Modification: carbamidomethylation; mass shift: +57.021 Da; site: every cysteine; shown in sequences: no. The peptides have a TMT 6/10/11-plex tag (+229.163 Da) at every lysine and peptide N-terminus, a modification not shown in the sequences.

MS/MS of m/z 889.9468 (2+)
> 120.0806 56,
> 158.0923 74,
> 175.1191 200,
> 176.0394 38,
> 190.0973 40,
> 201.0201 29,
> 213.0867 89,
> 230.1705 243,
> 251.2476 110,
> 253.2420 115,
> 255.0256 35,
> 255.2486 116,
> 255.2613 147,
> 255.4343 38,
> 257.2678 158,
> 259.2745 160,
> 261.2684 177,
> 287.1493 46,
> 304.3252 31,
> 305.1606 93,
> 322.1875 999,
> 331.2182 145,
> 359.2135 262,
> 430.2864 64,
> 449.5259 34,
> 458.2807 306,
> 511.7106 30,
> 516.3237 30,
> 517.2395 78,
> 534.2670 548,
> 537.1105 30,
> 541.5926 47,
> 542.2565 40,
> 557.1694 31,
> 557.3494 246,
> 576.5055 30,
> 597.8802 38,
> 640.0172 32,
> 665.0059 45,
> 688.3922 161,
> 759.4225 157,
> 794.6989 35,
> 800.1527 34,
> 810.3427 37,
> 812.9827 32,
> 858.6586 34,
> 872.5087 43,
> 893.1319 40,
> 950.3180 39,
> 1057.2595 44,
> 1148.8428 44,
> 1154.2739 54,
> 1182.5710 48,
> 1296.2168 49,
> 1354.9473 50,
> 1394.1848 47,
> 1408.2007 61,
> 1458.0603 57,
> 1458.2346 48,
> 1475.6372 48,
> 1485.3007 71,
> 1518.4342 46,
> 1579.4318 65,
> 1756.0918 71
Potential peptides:
#1 EVVMALEEDPDFR 99%
Elemental formula: C75[13C]4H124N17[15N]O26S
Monoisotopic mass: 1777.8759 Da
Annotated peaks: {"322.19": "y_2+", "534.27": "y_4+", "458.28": "b_2+", "359.21": "b_1+", "557.35": "b_3+", "230.17": "tag ion", "175.12": "y_1+", "688.39": "b_4+", "759.42": "b_5+", "331.22": "a_1+", "305.16": "y_2-NH3+", "213.09": "internal-DP", "517.24": "y_4-NH3+", "158.09": "y_1-NH3+", "430.29": "a_2+", "120.08": "F immonium", "872.51": "b_6+"}

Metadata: The sample material stems from Mytilus galloprovincialis. The sample: material: oocytes; multiplexed conditions: seawater control, DMSO 1.5 M, ethylene glycol 1.5 M, each cryoprotectant with flash freezing or monitored slow freezing; fraction: 1. The proteins underwent trypsin digestion. Mass spectrometer: LTQ Orbitrap Elite.